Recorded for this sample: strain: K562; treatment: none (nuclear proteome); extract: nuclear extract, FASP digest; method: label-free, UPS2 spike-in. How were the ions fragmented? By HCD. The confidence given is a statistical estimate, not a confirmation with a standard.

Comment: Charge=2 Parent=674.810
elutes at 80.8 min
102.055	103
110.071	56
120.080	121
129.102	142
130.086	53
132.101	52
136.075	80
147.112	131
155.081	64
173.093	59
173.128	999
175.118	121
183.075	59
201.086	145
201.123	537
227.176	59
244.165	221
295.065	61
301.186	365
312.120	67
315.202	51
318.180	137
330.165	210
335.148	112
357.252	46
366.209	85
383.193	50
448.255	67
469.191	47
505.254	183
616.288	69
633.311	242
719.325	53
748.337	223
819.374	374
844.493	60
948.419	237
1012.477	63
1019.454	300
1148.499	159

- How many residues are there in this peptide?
  Its length is 12 residues.

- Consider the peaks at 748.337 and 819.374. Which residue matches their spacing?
  The gap amounts to 71.037; the matching residue is alanine (A) at residue mass 71.037.

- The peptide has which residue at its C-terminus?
  Arginine [R].

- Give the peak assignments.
  a2 173.128
b2 201.123
y7 819.374
y9 1019.454
y5 633.311
y8 948.419
y6 748.337
b3 330.165
y4 505.254
y10 1148.499
int EA 201.086
y1 175.118
y2 335.148
imm. E 102.055
y5-17 616.288
int EA-28 173.093
int EA-18 183.075
b4-18 383.193

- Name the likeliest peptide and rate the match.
  SLEAEADQGLC[Carbamidomethyl]R (firm)

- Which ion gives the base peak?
  Peak m/z 173.128 -> a2: the first 2 residues (SL), charge 1+, minus CO.